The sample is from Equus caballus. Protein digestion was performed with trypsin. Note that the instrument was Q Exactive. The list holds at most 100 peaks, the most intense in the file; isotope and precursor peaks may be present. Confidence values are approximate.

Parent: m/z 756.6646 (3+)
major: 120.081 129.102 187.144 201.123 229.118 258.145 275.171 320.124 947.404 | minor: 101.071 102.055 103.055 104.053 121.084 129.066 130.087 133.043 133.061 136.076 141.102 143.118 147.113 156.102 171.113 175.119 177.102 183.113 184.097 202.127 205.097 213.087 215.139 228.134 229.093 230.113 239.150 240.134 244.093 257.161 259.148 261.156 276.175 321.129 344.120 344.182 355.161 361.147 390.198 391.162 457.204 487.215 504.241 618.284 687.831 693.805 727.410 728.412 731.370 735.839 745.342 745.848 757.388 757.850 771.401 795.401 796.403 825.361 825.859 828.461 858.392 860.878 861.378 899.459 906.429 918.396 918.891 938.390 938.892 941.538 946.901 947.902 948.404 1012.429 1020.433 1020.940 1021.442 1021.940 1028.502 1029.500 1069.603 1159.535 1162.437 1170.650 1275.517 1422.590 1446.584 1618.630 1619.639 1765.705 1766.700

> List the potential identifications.
DIFGDAC[+57.0215]DNC[+57.0215]RNVLNNDQK (very high)

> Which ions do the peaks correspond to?
101.07	imm. Q
120.08	imm. F
121.08	imm. F iso1
129.10	y1-18
130.09	y1-17
133.04	imm. C(cam)
147.11	y1
177.10	int FG-28
201.12	a2
202.13	a2 iso1
205.10	int FG
228.13	int LN
229.09	int NN
229.12	b2
244.09	int DQ
257.16	y2-18
258.15	y2-17
259.15	y2-17 iso1
275.17	y2
276.18	y2 iso1
320.12	int FGD
321.13	int FGD iso1
344.12	int NND
390.20	y3
391.16	int FGDA
457.20	int LNND
487.22	y4-17
504.24	y4
618.28	y5
687.83	y11^2
731.37	y6
745.34	y12^2
745.85	y12^2 iso1
825.36	y13^2
825.86	b14^2
860.88	y14^2
861.38	y14^2 iso1
918.40	y15^2
918.89	y15^2 iso1
938.39	y16-17^2
938.89	y16-17^2 iso1
946.90	y16^2
947.40	y16^2 iso1
947.90	y16^2 iso2
948.40	y16^2 iso3
1020.43	y17^2
1020.94	y17^2 iso1
1021.44	y17^2 iso2
1021.94	y17^2 iso3

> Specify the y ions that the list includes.
y1, y2, y3, y4, y5, y6, y11, y12, y13, y14, y15, y16 and y17.

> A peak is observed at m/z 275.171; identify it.
The peak at m/z 275.171 belongs to y2, i.e. the last 2 residues (QK), charge 1+.